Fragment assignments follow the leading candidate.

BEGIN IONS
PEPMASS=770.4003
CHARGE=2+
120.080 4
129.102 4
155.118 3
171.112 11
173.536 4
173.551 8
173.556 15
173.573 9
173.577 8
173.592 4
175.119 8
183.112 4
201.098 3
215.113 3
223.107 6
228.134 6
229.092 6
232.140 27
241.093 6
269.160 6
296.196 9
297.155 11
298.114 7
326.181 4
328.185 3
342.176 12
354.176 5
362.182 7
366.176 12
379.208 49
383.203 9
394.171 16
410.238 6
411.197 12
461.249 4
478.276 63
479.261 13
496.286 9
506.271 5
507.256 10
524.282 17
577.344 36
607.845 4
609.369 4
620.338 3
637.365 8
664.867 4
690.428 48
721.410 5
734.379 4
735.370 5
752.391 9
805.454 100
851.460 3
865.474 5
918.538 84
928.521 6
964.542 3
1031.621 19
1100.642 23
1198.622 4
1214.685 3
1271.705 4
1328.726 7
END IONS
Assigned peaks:
ion	m/z
y1	175.119
y2	232.140
y3	379.208
y4	478.276
y5	577.344
y6	690.428
y7	805.454
y8	918.538
y9	1031.621
y10	1198.622
b2	171.112
b3	228.134
b4	342.176
y2-NH3	215.113
y3-NH3	362.182
y4-NH3	461.249
y10-H3PO4	1100.642
y11-H3PO4	1214.685
y11-H3PO4²⁺	607.845
y12-H3PO4	1271.705
y13-H3PO4	1328.726
y13-H3PO4²⁺	664.867
b5-H3PO4	411.197
b6-H3PO4	524.282
b7-H3PO4	637.365
b8-H3PO4	752.391
b9-H3PO4	865.474
b10-H3PO4	964.542
precursor-H3PO4²⁺	721.410
internal GGN	229.092
internal DLV	328.185
internal S(ph)LL	394.171
imm F	120.080
Proposed peptide: LGGNS(ph)LLDLVVFGR (prob. 99%)
Mods: phosphorylation on S5
Calculated monoisotopic mass: 1538.7858 Da
Mass error: +0.2 ppm
Share of listed intensity explained: 75%
Bonds covered: 12 of 13
Measured neutral mass: 1538.786 Da
Order not shown by the fragments: L1-G2

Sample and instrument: Organisms in this study: Escherichia coli and Homo sapiens. This study characterises a Cushing's syndrome driver mutation in the PKA catalytic subunit (PKAc W196G). These runs measure autophosphorylation of wild-type and W196G PKAc proteins purified from E. coli, comparing tryptic digests of the two forms by quantitative mass spectrometry. Sample conditions: material: purified recombinant PKA catalytic subunit; genotype: PKAc W196G; method: nano-LC C18, Orbitrap Fusion, HCD DDA.